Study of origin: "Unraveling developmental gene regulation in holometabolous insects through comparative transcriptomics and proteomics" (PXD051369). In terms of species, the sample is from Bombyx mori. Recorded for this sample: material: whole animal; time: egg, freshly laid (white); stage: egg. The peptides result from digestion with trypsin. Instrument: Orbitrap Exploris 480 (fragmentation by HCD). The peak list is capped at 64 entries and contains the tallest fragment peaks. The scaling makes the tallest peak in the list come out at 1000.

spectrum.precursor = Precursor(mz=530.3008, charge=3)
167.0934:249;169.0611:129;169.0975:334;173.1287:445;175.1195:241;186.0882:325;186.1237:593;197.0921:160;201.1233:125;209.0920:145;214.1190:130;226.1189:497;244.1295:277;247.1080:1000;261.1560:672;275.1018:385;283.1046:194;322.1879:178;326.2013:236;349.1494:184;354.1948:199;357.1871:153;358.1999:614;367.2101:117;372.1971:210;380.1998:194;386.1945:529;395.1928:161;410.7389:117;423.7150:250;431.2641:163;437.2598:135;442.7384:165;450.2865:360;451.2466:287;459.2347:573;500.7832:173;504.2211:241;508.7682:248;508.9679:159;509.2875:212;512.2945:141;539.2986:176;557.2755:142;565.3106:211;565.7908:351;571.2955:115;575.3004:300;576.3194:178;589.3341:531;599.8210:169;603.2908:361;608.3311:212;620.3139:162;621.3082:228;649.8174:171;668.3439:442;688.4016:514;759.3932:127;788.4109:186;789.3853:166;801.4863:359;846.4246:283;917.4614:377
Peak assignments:
261.1560: y(2)
589.3341: y(6)
386.1945: b(6)-NH3 2+
688.4016: y(7)
603.2908: b(5)
801.4863: y(8)
575.3004: a(5)
451.2466: b(7) 2+
244.1295: y(2)-NH3
504.2211: b(4)
608.3311: b(11) 2+
788.4109: b(6)
539.2986: b(5)-CH4SO
500.7832: b(8) 2+
599.8210: b(11)-NH3 2+
442.7384: b(7)-NH3 2+
431.2641: y(4)
508.9679: parent-CH4SO 3+
357.1871: b(3)
571.2955: b(10)-NH3 2+
Matches: {"RAEM[+15.9949]VK[+57.0215]LVSAGINK": 0.90}
Formula: C67H121N21O21S
Monoisotopic mass: 1587.8767 Da
Explained intensity: 33%
Backbone bonds with an ion: 9 of 13
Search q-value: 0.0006
Residues whose order the peaks leave open: R1-E3, S9-A10, N13-K14